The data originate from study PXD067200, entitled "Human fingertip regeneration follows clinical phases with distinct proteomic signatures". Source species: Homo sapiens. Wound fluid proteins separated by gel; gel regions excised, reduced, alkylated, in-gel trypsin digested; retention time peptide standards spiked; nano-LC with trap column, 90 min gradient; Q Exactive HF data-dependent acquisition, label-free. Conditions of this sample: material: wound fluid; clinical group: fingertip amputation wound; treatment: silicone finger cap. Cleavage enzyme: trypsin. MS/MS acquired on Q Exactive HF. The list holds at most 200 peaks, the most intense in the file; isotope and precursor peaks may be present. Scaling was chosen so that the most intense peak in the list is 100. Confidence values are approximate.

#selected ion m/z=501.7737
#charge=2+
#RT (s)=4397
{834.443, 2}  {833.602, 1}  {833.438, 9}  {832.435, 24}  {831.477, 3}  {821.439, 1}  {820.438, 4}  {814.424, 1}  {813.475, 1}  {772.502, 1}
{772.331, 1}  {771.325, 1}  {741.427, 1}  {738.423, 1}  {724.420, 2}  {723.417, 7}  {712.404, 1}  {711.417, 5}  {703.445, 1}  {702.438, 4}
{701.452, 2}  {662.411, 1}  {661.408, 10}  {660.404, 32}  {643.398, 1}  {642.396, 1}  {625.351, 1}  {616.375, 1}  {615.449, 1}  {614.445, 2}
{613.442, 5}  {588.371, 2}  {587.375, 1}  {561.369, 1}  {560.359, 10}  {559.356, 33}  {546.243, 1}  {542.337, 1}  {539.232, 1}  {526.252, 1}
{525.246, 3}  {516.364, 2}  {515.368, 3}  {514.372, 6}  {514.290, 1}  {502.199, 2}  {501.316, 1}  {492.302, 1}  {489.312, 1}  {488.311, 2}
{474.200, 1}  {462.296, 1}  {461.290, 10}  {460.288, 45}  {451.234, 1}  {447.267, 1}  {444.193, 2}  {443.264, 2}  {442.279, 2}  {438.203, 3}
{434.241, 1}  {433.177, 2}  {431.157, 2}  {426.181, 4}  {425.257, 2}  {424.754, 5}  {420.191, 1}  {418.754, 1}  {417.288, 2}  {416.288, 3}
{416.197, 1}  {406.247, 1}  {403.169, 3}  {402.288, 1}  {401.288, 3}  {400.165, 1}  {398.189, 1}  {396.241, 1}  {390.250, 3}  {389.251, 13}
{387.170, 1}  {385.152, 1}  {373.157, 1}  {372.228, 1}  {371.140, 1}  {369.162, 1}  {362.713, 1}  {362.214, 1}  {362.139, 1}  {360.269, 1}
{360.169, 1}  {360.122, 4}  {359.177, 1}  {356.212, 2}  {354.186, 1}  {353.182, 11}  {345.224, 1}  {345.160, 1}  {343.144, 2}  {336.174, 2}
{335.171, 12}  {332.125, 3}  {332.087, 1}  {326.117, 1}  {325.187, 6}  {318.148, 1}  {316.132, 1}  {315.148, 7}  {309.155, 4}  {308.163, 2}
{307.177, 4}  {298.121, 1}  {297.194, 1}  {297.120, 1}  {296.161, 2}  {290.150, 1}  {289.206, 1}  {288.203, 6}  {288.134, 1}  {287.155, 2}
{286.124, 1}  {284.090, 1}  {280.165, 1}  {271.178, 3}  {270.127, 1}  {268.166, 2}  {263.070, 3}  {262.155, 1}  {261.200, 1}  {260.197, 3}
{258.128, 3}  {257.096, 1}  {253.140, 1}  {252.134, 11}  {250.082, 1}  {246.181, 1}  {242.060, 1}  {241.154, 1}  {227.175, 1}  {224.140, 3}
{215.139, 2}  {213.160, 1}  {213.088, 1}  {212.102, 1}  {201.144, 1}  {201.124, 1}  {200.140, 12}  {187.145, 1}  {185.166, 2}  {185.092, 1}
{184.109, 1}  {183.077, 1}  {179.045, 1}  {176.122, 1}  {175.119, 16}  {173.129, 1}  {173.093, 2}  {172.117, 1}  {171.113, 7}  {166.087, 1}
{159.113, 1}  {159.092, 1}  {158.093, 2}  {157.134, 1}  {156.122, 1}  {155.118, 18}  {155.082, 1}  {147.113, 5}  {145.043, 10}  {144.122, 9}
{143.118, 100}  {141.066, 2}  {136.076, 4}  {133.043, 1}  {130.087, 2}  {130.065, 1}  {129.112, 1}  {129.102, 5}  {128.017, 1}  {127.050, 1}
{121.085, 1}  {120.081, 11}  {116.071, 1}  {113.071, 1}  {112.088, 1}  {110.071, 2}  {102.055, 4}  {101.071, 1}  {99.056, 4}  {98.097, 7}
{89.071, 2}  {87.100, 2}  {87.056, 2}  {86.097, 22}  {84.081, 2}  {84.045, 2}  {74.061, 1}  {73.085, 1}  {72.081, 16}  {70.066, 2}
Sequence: (cam)-MPGTVATLR (0.70)
Measured neutral mass: 1001.533 Da
Identified fragments: Imm-P at 70.066, Imm-V at 72.081, Imm-V isotope at 73.085, Imm-T at 74.061, Imm-L/I at 86.097, Imm-L/I isotope at 87.100, Imm-R-NH3 at 112.088, Imm-R at 129.112, y(1)-NH3 at 158.093, y(1) at 175.119, y(1) isotope at 176.122, a(2) at 258.128, y(2)-NH3 at 271.178, b(2) at 286.124, y(2) at 288.203, y(2) isotope at 289.206, a(3) at 315.148, b(3) at 343.144, y(3)-NH3 at 372.228, y(3) at 389.251, y(3) isotope at 390.250, a(4) at 416.197, b(4)-H2O at 426.181, y(4)-H2O at 442.279, y(4)-NH3 at 443.264, b(4) at 444.193, y(4) at 460.288, y(4) isotope at 461.290, y(4) 2nd isotope at 462.296, b(5)-H2O at 525.246, b(5)-H2O isotope at 526.252, y(5) at 559.356, y(5) isotope at 560.359, y(6)-H2O at 642.396, y(6)-H2O isotope at 643.398, y(6) at 660.404, y(6) isotope at 661.408, y(6) 2nd isotope at 662.411